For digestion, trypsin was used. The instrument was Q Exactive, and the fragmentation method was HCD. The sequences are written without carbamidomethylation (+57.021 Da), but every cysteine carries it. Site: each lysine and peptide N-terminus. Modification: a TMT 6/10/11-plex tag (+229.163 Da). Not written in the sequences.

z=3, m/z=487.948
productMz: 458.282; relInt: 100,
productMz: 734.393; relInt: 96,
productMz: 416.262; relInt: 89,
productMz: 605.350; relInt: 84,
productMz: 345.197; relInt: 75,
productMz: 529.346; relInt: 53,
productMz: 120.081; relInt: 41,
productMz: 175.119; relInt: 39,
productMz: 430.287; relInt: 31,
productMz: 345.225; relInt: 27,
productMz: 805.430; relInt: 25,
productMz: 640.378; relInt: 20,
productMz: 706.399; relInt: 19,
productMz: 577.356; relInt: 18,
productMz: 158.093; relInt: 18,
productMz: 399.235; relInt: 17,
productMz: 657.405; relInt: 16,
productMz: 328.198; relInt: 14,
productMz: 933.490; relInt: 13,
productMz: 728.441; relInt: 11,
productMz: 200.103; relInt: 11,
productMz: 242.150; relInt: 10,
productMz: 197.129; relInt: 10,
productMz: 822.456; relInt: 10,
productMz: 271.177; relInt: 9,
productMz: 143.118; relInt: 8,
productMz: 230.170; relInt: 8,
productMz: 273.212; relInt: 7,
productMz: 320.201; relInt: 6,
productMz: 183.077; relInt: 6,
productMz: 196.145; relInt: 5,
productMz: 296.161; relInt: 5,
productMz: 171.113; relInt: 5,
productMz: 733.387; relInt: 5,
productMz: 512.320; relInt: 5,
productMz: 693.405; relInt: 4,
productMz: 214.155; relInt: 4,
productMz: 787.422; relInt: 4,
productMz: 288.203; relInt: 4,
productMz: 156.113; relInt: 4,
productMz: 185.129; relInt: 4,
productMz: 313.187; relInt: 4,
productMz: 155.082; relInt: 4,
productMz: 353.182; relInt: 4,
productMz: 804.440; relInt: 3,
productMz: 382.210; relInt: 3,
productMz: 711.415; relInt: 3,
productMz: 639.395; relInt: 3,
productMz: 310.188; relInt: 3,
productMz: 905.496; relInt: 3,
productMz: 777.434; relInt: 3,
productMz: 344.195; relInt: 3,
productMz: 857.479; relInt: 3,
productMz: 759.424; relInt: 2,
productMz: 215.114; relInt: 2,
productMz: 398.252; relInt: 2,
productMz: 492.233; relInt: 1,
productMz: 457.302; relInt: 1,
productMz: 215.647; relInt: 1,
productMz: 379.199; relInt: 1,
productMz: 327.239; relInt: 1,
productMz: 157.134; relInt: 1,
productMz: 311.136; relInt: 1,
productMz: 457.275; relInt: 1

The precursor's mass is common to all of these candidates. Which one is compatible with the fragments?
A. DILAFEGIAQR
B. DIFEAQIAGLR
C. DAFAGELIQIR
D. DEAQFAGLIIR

Option: B; peptide: DIFEAQIAGLR. Matched b and y ions per candidate: 3 for A, 14 for B, 6 for C and 3 for D.

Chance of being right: 0.99
Assignments: 175.12 is y_1, 288.20 is y_2, 345.23 is y_3, 416.26 is y_4, 529.35 is y_5, 657.41 is y_6, 728.44 is y_7, 857.48 is y_8, 345.20 is b_1, 458.28 is b_2, 605.35 is b_3, 734.39 is b_4, 805.43 is b_5, 933.49 is b_6, 158.09 is y_1-NH3, 271.18 is y_2-NH3, 328.20 is y_3-NH3, 398.25 is y_4-H2O, 399.24 is y_4-NH3, 512.32 is y_5-NH3, 640.38 is y_6-NH3, 711.42 is y_7-NH3, 787.42 is b_5-H2O, 430.29 is a_2, 577.36 is a_3, 706.40 is a_4, 777.43 is a_5, 905.50 is a_6, 143.12 is internal GL-CO, 157.13 is internal IA-CO, 171.11 is internal GL, 185.13 is internal IA, 200.10 is internal AQ, 214.16 is internal QI-CO, 242.15 is internal QI, 313.19 is internal AQI, 120.08 is F immonium, 230.17 is whole tag